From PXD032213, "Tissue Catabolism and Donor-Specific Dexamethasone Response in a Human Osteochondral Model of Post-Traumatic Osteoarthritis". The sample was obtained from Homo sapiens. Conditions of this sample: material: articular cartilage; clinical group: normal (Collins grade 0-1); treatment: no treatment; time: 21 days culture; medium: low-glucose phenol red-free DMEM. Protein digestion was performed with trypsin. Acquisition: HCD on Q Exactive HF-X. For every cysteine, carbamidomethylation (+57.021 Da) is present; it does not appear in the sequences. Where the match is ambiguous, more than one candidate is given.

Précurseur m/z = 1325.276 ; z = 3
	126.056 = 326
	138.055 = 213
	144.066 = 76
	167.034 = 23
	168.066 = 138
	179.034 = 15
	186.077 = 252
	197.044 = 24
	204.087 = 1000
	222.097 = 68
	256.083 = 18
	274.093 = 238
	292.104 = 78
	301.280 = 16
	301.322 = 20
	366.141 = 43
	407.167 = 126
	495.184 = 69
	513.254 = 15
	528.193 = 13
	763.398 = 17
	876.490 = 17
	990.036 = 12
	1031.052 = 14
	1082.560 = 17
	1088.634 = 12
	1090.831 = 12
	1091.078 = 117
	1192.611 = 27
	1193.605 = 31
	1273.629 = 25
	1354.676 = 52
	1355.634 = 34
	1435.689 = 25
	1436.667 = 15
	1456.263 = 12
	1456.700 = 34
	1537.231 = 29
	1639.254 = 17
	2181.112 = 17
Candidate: NSFN(+1995.73)ISNLLVLHLSHNR [probable, 90%]
PTMs: an N-glycan of composition HexNAc6Hex3NeuAc1 on N4; Elemental formula: C164H265N35O78; Share of listed intensity explained: 72%; From protein: Prolargin (PRELP, P51888); Protein's organism: Homo sapiens
Peak labels:
513.25 y4
763.40 y6
876.49 y7
1088.63 y9
138.06 oxonium HexNAc fragment
144.07 oxonium HexNAc fragment
168.07 oxonium HexNAc-2H2O
186.08 oxonium HexNAc-H2O
204.09 oxonium HexNAc
274.09 oxonium NeuAc-H2O
292.10 oxonium NeuAc
366.14 oxonium HexHexNAc
528.19 oxonium Hex2HexNAc
1091.08 Y1^2
1192.61 Y2^2
1273.63 Y3^2
1354.68 Y4^2
1435.69 Y5^2
2181.11 Y1